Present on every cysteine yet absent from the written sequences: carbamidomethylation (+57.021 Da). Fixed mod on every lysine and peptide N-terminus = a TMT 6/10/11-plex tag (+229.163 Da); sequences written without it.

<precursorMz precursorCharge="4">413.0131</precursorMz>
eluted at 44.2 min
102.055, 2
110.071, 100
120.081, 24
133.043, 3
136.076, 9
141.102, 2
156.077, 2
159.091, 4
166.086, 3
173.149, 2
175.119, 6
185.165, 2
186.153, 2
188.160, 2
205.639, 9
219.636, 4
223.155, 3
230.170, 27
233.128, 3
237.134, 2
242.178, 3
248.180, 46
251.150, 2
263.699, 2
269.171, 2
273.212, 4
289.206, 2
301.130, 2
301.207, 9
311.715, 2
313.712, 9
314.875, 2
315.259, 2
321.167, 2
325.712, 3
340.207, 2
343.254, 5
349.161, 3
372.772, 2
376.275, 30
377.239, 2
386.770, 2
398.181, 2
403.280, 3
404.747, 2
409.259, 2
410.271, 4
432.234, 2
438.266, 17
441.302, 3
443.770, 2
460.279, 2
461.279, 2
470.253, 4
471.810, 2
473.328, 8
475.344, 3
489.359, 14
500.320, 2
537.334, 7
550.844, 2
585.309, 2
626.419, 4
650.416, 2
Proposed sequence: AHVILPYHIK 0.99
Modified residues: only the fixed ones
Formula: C74[13C]8H131N17[15N]2O16
Calculated mass: 1648.0230 Da
Error: +0.2 ppm
Share of listed intensity explained: 59%
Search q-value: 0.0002
Measured neutral mass: 1648.023 Da
Stretches of unproven order: P6-Y7
Peak assignments:
102.055, 2 unassigned
110.071, 100 H immonium
120.081, 24 unassigned
133.043, 3 unassigned
136.076, 9 Y immonium
141.102, 2 unassigned
156.077, 2 unassigned
159.091, 4 unassigned
166.086, 3 unassigned
173.149, 2 unassigned
175.119, 6 unassigned
185.165, 2 unassigned
186.153, 2 unassigned
188.160, 2 unassigned
205.639, 9 unassigned
219.636, 4 b2²⁺
223.155, 3 int HI-CO
230.170, 27 tag ion
233.128, 3 unassigned
237.134, 2 int HV
242.178, 3 unassigned
248.180, 46 unassigned
251.150, 2 int HI
263.699, 2 unassigned
269.171, 2 b3²⁺
273.212, 4 a1
289.206, 2 unassigned
301.130, 2 int YH
301.207, 9 b1
311.715, 2 unassigned
313.712, 9 y3²⁺
314.875, 2 unassigned
315.259, 2 unassigned
321.167, 2 unassigned
325.712, 3 b4²⁺
340.207, 2 unassigned
343.254, 5 unassigned
349.161, 3 unassigned
372.772, 2 unassigned
376.275, 30 y1
377.239, 2 unassigned
386.770, 2 unassigned
398.181, 2 int PYH
403.280, 3 unassigned
404.747, 2 unassigned
409.259, 2 unassigned
410.271, 4 a2
432.234, 2 unassigned
438.266, 17 b2
441.302, 3 unassigned
443.770, 2 y5²⁺
460.279, 2 unassigned
461.279, 2 unassigned
470.253, 4 unassigned
471.810, 2 unassigned
473.328, 8 unassigned
475.344, 3 unassigned
489.359, 14 y2
500.320, 2 unassigned
537.334, 7 b3
550.844, 2 unassigned
585.309, 2 unassigned
626.419, 4 y3
650.416, 2 b4

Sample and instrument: The digesting enzyme was trypsin. Acquisition: HCD on Q Exactive.